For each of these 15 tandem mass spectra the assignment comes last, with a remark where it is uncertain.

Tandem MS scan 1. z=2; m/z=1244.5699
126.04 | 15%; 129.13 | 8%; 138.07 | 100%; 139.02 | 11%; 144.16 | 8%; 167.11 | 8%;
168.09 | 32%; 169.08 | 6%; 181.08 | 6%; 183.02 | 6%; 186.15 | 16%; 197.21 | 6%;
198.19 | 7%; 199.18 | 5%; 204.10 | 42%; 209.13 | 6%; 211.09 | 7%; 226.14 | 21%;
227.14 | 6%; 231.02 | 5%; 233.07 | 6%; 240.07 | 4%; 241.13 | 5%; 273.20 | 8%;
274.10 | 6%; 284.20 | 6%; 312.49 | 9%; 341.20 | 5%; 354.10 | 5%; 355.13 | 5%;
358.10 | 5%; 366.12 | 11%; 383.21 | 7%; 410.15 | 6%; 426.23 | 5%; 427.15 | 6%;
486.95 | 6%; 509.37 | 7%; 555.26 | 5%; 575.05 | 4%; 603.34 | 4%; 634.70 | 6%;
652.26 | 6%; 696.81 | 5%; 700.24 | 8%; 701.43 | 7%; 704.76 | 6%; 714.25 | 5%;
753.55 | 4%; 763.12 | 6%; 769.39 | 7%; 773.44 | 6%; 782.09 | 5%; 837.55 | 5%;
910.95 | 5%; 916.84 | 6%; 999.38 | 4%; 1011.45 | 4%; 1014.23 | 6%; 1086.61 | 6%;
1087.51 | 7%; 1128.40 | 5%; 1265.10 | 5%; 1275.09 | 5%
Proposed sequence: not identified
Neutral mass: 2487.125 Da

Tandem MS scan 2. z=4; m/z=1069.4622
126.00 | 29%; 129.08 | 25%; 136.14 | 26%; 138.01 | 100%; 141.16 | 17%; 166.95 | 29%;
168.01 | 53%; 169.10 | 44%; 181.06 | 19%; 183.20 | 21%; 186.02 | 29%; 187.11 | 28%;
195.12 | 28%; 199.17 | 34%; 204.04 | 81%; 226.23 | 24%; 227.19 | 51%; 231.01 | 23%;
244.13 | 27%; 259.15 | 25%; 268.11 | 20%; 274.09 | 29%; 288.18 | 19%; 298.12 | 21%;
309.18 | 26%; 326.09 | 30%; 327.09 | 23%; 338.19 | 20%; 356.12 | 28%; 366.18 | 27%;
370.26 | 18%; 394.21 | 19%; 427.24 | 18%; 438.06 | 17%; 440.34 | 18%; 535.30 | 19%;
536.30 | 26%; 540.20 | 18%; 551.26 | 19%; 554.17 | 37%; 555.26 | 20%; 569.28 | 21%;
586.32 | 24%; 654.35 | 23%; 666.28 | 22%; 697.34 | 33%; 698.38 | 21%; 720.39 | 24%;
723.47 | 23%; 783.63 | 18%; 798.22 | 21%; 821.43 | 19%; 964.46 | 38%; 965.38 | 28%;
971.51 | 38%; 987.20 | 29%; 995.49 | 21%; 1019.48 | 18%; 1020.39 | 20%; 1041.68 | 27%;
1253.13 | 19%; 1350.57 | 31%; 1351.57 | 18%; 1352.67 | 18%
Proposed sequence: unidentified
Neutral mass: 4273.820 Da

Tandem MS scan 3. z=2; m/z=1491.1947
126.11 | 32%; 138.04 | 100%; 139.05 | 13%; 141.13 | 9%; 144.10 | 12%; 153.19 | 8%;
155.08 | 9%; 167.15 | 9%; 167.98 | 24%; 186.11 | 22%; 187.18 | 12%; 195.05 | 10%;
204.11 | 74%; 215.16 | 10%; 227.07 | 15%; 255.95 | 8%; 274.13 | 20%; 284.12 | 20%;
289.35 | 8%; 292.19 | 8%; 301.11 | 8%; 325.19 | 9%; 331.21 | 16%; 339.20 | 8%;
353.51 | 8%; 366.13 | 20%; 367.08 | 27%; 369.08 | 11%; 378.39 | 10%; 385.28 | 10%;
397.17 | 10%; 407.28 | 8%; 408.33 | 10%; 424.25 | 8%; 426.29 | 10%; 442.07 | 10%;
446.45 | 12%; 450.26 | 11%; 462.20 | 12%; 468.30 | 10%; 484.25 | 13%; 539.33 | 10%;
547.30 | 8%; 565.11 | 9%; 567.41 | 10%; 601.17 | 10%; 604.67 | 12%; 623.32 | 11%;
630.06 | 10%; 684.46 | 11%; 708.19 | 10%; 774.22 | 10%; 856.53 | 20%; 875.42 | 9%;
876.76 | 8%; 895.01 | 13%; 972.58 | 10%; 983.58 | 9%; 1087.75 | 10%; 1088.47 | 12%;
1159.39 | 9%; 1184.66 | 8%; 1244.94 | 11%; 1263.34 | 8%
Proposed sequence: no peptide assigned
Neutral mass: 2980.375 Da

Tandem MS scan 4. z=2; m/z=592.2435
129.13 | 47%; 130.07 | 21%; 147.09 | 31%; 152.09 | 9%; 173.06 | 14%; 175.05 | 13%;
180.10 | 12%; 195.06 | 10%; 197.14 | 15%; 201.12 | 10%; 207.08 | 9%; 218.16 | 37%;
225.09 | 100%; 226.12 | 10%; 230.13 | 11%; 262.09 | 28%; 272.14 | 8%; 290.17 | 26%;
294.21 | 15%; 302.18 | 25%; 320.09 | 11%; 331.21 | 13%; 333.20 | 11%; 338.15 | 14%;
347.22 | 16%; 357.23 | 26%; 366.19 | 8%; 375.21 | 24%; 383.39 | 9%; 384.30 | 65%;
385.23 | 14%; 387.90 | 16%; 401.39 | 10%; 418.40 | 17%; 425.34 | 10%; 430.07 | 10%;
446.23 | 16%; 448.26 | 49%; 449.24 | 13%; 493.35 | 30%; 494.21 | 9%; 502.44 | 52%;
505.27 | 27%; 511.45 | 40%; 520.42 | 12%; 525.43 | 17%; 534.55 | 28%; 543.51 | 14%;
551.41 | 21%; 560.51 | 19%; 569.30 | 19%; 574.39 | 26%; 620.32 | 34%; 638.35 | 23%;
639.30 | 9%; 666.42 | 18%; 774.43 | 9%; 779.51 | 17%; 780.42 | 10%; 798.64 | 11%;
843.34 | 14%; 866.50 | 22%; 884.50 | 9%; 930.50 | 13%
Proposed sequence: HSLSGSS(ph)PGM(ox)K
Assignment confidence: 0.95
Modified residues: phosphorylation on S7 and oxidation on M10
Chemical formula: C44H75N14O20PS
Matched intensity: 30%
Protein match: Serine/arginine repetitive matrix protein 2 (Srrm2, Q8BTI8)
Neutral mass: 1182.472 Da
Stretches of unproven order: H1-S2, G5-S6, P8-G9
Marked peaks: 129.13 -> y1-H2O, 147.09 -> y1, 197.14 -> a2, 207.08 -> b2-H2O, 225.09 -> b2, 294.21 -> y2, 320.09 -> b3-H2O, 333.20 -> y3-H2O, 338.15 -> b3, 425.34 -> b4, 448.26 -> y4, 449.24 -> y4 13C, 543.51 -> precursor-H3PO4^2+, 569.30 -> b6, 638.35 -> b7-H3PO4, 639.30 -> b7-H3PO4 13C

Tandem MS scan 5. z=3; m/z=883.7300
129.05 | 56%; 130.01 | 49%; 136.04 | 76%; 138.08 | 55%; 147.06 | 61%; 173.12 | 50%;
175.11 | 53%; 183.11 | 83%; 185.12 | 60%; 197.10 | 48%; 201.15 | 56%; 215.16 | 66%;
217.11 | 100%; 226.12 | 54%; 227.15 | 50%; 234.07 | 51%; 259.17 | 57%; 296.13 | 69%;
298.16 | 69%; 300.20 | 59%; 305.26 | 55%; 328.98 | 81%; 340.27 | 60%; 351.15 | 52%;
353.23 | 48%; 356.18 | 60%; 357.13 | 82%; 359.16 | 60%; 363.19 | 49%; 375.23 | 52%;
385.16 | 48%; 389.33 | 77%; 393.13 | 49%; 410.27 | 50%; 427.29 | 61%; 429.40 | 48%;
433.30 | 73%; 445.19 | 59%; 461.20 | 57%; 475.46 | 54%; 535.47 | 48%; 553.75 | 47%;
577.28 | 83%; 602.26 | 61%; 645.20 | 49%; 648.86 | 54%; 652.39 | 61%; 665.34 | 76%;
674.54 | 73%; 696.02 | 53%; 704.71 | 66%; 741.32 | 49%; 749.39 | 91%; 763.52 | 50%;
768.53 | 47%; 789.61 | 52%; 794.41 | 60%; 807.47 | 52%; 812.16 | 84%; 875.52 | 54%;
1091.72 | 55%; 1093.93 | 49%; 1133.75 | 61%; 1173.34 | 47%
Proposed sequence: unidentified
Neutral mass: 2648.168 Da

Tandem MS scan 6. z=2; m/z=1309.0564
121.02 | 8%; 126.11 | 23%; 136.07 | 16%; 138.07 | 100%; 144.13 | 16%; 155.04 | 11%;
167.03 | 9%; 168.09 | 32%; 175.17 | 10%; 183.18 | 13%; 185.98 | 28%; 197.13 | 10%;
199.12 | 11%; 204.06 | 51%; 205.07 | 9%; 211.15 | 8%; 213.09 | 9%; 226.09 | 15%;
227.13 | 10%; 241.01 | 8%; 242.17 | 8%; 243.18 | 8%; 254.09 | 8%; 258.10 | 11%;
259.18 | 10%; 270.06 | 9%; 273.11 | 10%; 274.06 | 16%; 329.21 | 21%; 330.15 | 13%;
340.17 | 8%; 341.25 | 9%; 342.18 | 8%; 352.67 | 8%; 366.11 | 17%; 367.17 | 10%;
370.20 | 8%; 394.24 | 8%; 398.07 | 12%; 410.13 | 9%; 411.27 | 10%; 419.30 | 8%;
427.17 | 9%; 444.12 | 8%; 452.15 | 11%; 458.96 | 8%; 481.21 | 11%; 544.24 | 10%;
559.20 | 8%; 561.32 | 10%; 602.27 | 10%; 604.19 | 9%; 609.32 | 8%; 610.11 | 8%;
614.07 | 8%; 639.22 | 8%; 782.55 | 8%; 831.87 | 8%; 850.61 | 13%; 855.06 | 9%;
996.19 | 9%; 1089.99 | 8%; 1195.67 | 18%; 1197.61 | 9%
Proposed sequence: not identified
Neutral mass: 2616.098 Da

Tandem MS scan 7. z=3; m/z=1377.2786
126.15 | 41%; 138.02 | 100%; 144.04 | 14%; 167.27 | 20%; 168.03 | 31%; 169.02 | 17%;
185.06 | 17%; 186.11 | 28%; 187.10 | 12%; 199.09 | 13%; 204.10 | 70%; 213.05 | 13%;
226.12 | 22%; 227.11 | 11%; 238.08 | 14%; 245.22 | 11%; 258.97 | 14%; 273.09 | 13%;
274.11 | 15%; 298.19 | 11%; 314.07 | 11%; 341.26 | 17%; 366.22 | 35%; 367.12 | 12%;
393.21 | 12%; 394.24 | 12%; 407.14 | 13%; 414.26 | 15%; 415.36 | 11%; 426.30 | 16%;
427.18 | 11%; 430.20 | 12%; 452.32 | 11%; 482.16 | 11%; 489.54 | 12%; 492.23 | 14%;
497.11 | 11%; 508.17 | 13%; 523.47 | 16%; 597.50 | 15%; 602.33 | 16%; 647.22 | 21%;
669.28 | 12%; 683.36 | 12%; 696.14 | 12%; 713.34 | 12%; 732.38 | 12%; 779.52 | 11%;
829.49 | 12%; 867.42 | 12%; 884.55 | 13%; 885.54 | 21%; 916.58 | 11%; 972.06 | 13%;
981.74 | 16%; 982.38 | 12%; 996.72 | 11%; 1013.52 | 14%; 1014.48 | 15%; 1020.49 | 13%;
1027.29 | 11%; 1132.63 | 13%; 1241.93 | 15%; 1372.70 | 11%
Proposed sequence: no reliable match
Neutral mass: 4128.814 Da

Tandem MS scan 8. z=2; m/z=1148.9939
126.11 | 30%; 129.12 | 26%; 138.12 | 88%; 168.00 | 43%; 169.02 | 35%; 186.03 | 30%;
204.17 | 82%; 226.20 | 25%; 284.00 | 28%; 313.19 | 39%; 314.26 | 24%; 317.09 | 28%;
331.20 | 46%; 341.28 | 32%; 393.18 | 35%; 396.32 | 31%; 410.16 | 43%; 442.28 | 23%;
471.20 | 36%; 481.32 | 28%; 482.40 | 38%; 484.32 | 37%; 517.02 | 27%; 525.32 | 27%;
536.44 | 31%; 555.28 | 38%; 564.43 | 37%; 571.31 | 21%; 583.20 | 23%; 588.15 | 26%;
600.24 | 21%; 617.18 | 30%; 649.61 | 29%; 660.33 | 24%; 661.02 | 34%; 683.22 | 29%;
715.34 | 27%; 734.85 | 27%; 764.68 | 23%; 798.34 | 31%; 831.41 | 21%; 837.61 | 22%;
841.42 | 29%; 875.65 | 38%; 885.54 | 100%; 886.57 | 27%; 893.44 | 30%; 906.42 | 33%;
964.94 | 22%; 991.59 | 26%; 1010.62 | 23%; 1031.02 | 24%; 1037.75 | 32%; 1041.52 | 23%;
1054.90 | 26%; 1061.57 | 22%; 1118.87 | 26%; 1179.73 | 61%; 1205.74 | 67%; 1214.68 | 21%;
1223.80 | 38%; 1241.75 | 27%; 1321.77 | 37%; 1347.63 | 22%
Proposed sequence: unknown
Neutral mass: 2295.973 Da

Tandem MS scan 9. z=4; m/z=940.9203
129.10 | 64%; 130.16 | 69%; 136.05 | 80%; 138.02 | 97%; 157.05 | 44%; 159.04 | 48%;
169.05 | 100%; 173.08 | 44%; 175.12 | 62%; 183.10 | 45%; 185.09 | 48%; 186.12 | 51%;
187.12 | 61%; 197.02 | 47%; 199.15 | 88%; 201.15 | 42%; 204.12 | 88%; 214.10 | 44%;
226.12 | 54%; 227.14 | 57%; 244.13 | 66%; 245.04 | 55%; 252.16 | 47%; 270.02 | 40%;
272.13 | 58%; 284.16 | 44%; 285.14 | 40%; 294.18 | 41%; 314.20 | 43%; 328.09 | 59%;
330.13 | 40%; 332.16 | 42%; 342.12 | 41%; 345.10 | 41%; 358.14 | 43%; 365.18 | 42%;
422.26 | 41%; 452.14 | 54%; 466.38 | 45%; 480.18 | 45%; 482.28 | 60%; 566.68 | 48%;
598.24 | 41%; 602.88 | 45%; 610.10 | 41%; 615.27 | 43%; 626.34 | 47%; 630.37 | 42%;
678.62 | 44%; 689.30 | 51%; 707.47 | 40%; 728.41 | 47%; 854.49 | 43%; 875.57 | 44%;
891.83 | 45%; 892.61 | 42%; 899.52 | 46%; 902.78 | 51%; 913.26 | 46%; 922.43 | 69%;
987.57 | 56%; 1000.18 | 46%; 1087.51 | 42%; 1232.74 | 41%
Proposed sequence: no confident match
Neutral mass: 3759.652 Da

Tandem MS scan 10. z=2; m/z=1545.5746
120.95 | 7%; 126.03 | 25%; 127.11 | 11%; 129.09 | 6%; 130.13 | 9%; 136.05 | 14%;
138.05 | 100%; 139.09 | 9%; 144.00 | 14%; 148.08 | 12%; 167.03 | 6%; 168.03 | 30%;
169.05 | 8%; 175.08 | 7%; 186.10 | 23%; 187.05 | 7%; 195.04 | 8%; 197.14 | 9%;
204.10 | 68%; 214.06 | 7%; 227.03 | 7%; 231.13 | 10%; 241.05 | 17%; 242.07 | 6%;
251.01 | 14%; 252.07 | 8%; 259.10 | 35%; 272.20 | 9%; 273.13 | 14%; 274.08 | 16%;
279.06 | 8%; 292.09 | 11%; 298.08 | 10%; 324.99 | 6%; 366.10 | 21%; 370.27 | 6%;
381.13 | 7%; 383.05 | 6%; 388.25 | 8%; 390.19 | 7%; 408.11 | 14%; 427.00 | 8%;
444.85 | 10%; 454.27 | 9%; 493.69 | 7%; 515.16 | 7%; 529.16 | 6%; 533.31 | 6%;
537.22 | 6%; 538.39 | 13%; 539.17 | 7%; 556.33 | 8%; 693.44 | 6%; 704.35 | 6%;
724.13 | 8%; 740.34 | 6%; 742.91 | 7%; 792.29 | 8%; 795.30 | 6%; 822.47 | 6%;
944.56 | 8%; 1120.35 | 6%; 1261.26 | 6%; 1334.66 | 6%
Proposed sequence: no reliable match
Neutral mass: 3089.135 Da

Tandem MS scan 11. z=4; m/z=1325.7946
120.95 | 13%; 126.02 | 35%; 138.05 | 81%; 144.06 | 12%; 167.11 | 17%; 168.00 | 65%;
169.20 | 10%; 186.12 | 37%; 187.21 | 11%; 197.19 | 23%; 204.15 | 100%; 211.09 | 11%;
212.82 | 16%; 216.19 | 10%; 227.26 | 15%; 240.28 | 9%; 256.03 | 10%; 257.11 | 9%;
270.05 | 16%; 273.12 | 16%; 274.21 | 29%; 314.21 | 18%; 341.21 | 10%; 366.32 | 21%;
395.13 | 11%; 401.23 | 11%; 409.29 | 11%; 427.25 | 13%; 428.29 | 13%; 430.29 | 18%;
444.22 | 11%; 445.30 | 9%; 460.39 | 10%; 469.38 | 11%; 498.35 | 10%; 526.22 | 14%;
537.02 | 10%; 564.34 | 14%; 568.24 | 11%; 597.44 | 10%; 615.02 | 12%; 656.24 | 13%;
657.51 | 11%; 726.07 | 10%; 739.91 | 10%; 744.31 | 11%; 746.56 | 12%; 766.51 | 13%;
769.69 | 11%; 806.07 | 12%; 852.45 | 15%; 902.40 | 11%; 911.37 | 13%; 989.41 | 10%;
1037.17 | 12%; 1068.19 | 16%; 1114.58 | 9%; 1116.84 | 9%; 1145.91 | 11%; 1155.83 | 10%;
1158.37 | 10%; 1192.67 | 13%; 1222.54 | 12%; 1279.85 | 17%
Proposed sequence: no reliable match
Neutral mass: 5299.149 Da

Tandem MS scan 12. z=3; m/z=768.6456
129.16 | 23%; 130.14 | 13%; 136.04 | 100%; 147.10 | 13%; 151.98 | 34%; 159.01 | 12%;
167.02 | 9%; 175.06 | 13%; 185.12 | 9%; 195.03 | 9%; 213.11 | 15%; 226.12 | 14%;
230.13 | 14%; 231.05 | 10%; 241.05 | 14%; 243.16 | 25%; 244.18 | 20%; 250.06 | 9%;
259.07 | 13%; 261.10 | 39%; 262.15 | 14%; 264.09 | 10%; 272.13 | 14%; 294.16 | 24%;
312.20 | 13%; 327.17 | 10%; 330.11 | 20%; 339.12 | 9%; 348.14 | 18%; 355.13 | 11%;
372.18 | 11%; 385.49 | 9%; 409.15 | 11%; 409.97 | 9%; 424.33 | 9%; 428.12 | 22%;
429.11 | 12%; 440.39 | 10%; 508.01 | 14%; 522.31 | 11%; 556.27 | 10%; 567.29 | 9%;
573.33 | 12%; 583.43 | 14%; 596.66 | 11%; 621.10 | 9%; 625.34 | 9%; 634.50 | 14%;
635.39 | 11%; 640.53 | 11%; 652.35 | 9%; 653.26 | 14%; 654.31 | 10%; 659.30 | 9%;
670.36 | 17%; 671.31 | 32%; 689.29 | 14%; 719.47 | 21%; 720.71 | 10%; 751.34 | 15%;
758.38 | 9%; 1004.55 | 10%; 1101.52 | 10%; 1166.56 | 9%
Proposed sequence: no peptide assigned
Neutral mass: 2302.915 Da

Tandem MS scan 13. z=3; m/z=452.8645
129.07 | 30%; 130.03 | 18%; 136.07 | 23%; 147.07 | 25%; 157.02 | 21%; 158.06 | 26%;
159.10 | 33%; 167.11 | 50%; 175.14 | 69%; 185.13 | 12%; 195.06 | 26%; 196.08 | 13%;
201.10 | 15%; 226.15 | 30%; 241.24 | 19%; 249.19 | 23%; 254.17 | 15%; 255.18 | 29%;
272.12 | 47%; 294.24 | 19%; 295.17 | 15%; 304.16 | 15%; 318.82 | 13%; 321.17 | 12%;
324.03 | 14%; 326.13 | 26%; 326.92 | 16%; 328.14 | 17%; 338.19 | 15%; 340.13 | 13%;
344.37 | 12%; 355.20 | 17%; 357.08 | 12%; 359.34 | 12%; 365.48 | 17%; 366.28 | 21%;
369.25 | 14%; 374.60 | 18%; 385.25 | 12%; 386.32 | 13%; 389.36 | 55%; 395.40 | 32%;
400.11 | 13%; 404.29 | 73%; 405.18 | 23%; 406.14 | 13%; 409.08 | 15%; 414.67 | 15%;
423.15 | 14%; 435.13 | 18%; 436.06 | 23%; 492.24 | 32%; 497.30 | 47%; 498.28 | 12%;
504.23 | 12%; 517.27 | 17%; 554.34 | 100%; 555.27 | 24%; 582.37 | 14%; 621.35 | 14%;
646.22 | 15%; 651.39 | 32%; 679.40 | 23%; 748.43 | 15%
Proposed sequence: no peptide assigned
Neutral mass: 1355.572 Da

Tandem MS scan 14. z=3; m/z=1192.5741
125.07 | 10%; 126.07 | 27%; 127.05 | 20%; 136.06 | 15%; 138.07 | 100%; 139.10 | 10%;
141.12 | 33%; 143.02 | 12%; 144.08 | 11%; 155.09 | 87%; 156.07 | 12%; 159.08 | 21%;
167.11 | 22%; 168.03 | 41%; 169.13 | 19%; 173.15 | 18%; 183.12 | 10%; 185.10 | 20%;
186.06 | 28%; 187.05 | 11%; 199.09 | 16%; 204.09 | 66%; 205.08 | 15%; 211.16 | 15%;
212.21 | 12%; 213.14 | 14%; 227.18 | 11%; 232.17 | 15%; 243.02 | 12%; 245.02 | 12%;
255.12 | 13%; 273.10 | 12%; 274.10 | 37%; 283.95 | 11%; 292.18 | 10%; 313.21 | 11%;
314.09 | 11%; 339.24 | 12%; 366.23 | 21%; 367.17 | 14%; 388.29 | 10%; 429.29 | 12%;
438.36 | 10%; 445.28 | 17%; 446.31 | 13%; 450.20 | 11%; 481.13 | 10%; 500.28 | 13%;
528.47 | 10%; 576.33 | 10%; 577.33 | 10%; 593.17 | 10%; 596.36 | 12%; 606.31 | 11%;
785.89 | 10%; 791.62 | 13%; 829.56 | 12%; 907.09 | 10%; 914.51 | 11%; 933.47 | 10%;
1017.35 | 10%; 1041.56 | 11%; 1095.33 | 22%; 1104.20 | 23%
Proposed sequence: no peptide assigned
Neutral mass: 3574.700 Da

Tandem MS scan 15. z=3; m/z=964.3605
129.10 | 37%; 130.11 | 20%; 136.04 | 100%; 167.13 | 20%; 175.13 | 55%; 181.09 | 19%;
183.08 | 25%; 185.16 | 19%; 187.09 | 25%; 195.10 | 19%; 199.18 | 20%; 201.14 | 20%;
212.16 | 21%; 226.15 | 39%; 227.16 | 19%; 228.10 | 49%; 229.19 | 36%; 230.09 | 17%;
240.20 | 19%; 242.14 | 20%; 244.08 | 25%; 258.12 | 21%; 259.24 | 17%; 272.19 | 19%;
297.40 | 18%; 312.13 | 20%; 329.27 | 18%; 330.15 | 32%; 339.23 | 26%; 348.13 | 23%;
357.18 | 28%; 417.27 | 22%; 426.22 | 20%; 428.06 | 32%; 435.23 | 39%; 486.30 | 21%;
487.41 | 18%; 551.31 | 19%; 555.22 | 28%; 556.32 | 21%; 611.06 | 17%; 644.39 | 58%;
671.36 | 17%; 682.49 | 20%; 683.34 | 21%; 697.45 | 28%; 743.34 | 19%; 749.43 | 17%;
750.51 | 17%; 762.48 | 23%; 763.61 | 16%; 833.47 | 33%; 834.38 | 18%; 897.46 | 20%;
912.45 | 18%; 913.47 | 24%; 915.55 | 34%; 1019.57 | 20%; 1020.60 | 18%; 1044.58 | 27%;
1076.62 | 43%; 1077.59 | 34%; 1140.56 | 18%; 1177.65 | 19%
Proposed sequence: unassigned
Neutral mass: 2890.060 Da

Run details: This one is from Mus musculus. The spectra were recorded on Orbitrap Fusion Lumos. Expect fragment mass errors of up to 0.5 m/z.